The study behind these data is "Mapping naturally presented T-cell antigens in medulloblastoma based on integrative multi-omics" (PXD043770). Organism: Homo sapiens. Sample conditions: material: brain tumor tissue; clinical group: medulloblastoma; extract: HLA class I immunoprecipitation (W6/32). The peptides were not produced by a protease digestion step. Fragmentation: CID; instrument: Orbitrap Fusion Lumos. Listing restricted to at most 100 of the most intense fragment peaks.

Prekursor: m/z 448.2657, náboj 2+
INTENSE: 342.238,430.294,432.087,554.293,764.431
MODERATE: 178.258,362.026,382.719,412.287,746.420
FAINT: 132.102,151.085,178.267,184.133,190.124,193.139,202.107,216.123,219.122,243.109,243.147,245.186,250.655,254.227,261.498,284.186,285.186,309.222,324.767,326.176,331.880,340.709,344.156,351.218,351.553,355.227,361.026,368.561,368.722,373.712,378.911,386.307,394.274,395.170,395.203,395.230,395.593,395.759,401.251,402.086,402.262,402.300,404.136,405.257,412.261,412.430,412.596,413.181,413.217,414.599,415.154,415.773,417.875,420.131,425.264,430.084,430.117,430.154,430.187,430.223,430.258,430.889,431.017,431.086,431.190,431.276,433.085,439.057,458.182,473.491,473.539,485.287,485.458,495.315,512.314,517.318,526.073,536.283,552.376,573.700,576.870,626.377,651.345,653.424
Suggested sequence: NQTPLPLI (prob. 95%)
Formula: C41H70N10O12; Error: -0.7 ppm; Share of listed intensity explained: 28%; Bond coverage: 5 of 7; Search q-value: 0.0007; Precursor neutral mass: 894.517 Da
Identified fragments:
* 132.10 = y1
* 243.11 = b2
* 245.19 = y2
* 342.24 = y3
* 344.16 = b3
* 536.28 = b5-H2O
* 552.38 = y5
* 554.29 = b5
* 651.35 = b6
* 653.42 = y6
* 746.42 = b7-H2O
* 764.43 = b7